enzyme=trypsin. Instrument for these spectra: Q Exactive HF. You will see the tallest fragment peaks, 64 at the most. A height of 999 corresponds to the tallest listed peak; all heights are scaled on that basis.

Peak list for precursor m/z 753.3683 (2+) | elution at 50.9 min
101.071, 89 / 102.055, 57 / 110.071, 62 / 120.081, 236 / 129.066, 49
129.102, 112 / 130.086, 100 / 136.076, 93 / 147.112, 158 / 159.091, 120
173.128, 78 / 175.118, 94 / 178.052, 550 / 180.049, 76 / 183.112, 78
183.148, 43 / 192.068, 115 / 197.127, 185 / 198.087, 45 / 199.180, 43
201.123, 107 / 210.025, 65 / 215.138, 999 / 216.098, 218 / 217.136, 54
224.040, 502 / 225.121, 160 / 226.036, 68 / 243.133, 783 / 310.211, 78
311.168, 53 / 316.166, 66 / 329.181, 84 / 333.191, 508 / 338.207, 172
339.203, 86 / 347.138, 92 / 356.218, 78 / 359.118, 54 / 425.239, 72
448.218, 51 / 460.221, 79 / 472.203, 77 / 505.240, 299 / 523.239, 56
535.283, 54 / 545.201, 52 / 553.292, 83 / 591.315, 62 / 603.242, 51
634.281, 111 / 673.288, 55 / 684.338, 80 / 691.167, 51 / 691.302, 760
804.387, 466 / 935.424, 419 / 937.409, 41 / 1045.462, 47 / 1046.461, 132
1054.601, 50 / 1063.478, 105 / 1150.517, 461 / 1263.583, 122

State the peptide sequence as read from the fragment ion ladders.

In neutral form, the 2+ precursor at m/z 753.3683 has a mass of 1504.722 Da.

y series, C-terminal end first, starting from the mass of water plus a proton (19.018):
y1 147.112: +128.094 = K
y2 333.191: +186.079 = W
y3 448.218: +115.027 = D
y4 505.240: +57.022 = G
y5 634.281: +129.041 = E
y6 691.302: +57.021 = G
y7 804.387: +113.085 = L/I
y8 935.424: +131.037 = M
y9 1063.478: +128.054 = Q
y10 1150.517: +87.039 = S
Remaining mass between the last y ion and MH+: 355.21 = residues left unassigned

Stepping through the b ions from the N-terminus, beginning from a proton (1.007):
b2 243.133: +242.126 = a gap consistent with E + L/I, or K + N
b3 356.218: +113.085 = L/I

Reading, N- to C-terminus: <242.126>LSQMLGEGDWK (unresolved stretches are given as masses). L = Leu or Ile.

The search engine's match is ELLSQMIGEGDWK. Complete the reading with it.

242.126 = EL (calculated 242.127)
Peptide mass: 1504.723 Da (calculated).

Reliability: secure, 99%
Peak assignments: 147.112 (y1), 333.191 (y2), 448.218 (y3), 505.240 (y4), 634.281 (y5), 691.302 (y6), 804.387 (y7), 935.424 (y8), 1063.478 (y9), 1150.517 (y10), 243.133 (b2), 356.218 (b3), 129.102 (y1-H2O), 130.086 (y1-NH3), 316.166 (y2-NH3), 673.288 (y6-H2O), 1046.461 (y9-NH3), 523.239 (y9-H2O++), 225.121 (b2-H2O), 338.207 (b3-H2O), 425.239 (b4-H2O), 553.292 (b5-H2O), 684.338 (b6-H2O), 102.055 (a1), 215.138 (a2), 173.128 (internal LS-CO), 183.112 (internal LS-H2O), 198.087 (internal SQ-H2O), 201.123 (internal LS), 216.098 (internal SQ), 311.168 (internal LSQ-H2O), 329.181 (internal LSQ), 347.138 (internal SQM), 359.118 (internal GEGD), 460.221 (internal LSQM), 101.071 (immonium Q), 159.091 (immonium W)